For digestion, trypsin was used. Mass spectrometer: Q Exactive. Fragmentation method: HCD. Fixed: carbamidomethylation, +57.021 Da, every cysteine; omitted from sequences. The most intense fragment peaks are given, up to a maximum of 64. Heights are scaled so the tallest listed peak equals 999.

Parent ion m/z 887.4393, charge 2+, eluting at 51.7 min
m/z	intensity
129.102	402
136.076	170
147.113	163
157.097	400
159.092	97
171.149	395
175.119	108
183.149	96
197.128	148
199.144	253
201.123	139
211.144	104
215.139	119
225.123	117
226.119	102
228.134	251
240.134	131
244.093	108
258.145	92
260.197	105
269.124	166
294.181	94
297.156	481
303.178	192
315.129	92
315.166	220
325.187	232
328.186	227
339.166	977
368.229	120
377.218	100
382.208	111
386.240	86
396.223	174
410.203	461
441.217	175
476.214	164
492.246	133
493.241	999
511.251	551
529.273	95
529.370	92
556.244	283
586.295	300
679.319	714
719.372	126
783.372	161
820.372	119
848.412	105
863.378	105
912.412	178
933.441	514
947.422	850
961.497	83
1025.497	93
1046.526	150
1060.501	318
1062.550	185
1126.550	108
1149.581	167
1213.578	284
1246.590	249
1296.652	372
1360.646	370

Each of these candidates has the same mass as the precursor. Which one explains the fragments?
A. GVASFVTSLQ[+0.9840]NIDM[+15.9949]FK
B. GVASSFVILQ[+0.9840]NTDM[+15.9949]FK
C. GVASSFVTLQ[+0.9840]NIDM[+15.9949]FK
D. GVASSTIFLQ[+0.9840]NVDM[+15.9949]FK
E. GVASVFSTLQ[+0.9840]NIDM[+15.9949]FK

E, that is, GVASVFSTLQ[+0.9840]NIDM[+15.9949]FK. Matched b and y ion counts: 11 for A, 8 for B, 11 for C, 7 for D and 13 for E.

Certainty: 0.98
Annotated peaks:
a2	129.102
y1	147.113
b2	157.097
b3	228.134
internal-VAS-H2O	240.134
internal-VAS	258.145
y2	294.181
b4-H2O	297.156
b4	315.166
y3-CH4SO	377.218
b5-H2O	396.223
y3	441.217
y4-CH4SO	492.246
y4	556.244
y6-CH4SO	719.372
y6	783.372
y7-CH4SO	848.412
y7	912.412
y8-CH4SO	961.497
y8	1025.497
y9-CH4SO	1062.550
y9	1126.550
y10-CH4SO	1149.581
y10	1213.578
y11-CH4SO	1296.652
y11	1360.646